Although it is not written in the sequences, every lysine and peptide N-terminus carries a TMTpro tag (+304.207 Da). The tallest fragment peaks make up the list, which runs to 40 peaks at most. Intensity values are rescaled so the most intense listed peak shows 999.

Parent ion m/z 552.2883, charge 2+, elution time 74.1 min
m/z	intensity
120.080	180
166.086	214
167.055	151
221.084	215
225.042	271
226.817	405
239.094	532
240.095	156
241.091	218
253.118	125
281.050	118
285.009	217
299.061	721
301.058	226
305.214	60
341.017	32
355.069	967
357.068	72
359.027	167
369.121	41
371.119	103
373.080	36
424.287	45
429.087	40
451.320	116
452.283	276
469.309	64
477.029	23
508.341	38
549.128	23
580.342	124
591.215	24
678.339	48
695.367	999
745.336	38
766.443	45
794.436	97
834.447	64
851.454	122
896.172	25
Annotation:
- imm. F, 120.080
- y1, 166.086
- y2, 253.118
- whole tag, 305.214
- a1, 424.287
- b1, 452.283
- b2, 580.342
- b3-NH3, 678.339
- b3, 695.367
- a4, 766.443
- b4, 794.436
- b5, 851.454
Best candidate: FQDVGSF
Chance of being right: 99%
Formula: C45[13C]7H75N9[15N]2O15; Calculated mass: 1102.5620 Da; Share of listed intensity explained: 31%; Peptide ends: one end was not made by the enzyme

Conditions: Digestion: trypsin. Data were collected on Orbitrap Fusion Lumos.